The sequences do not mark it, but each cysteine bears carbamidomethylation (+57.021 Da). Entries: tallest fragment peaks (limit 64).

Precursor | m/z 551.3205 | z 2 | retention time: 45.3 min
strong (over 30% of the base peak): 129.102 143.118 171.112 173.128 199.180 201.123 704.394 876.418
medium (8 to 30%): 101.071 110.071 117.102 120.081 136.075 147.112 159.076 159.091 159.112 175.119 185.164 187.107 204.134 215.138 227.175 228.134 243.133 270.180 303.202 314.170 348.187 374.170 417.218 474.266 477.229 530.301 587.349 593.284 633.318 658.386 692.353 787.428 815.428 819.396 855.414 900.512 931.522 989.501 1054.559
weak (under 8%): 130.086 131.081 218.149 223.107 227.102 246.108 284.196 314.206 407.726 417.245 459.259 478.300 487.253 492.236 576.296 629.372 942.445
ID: GIVQPEFIAK - 99%
Precursor error: +3.1 ppm | Share of listed intensity explained: 30% | Backbone bonds with an ion: 6 of 9 | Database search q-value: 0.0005 | From protein: 15-hydroxyprostaglandin dehydrogenase [NAD(+)] (LOC116289813, A0A6P8H836) | Residues: 201-210
Peak annotations: 147.112 y1 | 218.149 y2 | 478.300 y4 | 704.394 y6 | 931.522 y8 | 171.112 b2 | 270.180 b3 | 129.102 y1-H2O | 130.086 y1-NH3 | 201.123 y2-NH3 | 314.206 y3-NH3 | 815.428 y7-NH3 | 407.726 y7-H2O(2+) | 143.118 a2 | 374.170 PEF internal | 487.253 PEFI internal | 101.071 imm Q | 120.081 imm F

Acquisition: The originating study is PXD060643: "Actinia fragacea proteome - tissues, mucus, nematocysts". Taxon: Actinia fragacea. The digesting enzyme was trypsin. Note that the instrument was Q Exactive HF.